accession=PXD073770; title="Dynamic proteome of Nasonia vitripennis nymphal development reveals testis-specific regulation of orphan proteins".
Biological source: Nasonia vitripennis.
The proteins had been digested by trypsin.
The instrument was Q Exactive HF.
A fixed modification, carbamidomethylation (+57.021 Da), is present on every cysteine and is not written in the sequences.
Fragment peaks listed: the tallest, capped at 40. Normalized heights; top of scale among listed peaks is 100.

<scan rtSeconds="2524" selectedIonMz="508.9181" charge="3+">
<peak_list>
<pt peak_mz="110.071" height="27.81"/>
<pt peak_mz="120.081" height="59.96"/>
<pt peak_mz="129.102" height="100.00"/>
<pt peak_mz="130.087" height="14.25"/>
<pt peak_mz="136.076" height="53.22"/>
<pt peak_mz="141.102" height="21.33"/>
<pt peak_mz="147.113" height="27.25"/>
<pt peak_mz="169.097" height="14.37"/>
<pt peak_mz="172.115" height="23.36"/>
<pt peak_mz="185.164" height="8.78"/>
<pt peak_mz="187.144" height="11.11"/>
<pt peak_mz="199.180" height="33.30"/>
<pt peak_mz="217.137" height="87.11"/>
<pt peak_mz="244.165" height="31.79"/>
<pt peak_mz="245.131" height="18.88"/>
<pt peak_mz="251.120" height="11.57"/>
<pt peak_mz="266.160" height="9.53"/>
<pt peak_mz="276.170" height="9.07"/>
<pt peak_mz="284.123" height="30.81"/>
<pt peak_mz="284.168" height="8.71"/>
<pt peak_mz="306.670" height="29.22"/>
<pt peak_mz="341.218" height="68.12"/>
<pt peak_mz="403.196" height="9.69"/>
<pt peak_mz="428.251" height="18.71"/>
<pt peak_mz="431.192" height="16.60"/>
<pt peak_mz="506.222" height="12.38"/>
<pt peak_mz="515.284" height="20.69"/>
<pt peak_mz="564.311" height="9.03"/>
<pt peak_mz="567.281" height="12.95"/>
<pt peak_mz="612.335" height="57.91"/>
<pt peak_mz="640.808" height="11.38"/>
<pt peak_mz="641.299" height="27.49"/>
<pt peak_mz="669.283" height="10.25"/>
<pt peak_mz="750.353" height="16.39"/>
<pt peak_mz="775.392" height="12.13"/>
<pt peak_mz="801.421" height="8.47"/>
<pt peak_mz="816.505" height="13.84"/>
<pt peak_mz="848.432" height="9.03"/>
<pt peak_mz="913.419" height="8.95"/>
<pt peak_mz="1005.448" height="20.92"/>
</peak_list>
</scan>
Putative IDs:
1. MIFKDDYPSSPPK	confident
Mods: none; Formula: C70H105N15O21S; Theoretical neutral mass: 1523.7330 Da; Precursor mass error: -0.4 ppm; Backbone bonds with an ion: 10 of 12; Neutral mass: 1523.732 Da
Peaks accounted for:
y1	147.113
y2	244.165
y3	341.218
y4	428.251
y5	515.284
y6	612.335
y6^2	306.670
y7	775.392
y9	1005.448
y10^2	567.281
y11^2	640.808
b2	245.131
b6	750.353
b7	913.419
b11^2	641.299
y1-H2O	129.102
y1-NH3	130.087
a2	217.137
internal-FK	276.170
internal-FKDD	506.222
immonium F	120.081
immonium Y	136.076